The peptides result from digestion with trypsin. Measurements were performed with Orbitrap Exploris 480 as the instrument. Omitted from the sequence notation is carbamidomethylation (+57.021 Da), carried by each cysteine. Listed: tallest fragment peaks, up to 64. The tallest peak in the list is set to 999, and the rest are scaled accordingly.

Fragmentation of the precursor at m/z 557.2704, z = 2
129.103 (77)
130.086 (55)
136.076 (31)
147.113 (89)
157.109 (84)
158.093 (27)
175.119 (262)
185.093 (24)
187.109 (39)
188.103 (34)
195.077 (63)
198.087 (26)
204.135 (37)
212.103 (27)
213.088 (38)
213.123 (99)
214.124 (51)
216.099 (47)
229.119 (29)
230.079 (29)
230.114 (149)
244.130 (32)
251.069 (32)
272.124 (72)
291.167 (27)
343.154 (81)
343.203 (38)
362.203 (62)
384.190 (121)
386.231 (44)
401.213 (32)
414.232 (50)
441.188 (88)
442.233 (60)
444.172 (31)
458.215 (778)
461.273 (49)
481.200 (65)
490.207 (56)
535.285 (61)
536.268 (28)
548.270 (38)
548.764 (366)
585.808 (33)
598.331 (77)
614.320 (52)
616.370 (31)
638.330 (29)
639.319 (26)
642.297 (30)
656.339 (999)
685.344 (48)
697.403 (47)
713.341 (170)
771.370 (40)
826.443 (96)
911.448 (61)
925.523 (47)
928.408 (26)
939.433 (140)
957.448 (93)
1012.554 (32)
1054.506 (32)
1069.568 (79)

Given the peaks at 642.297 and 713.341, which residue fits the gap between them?
Taking the difference yields 71.044, in agreement with alanine (A), residue mass 71.037.

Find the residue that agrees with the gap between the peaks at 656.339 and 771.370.
The difference is 115.031, which corresponds to aspartate (D), residue mass 115.027.

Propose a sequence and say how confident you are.
RWDPSAPER (90%)

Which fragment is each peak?
| m/z | ion |
|---|---|
| 157.109 | y1-H2O+ |
| 158.093 | y1-NH3+ |
| 175.119 | y1+ |
| 185.093 | internal-PS |
| 213.088 | internal-DP |
| 384.190 | y3-NH3+ |
| 401.213 | y3+ |
| 441.188 | b3-NH3+ |
| 458.215 | b3+ |
| 548.270 | prec-H2O++ |
| 548.764 | prec-NH3++ |
| 638.330 | y6-H2O+ |
| 639.319 | y6-NH3+ |
| 642.297 | b5+ |
| 656.339 | y6+ |
| 685.344 | a6+ |
| 713.341 | b6+ |
| 771.370 | y7+ |
| 939.433 | b8+ |
| 957.448 | y8+ |
Probably mixed in: TQNTGTGSVEVHVASGK [z=3] - y1+ 147.113, y2+ 204.135, b2+ 230.114, y3+ 291.167, y4+ 362.203, y5+ 461.273, y6+ 598.331, y7+ 697.403, y8+ 826.443, y11+ 1069.568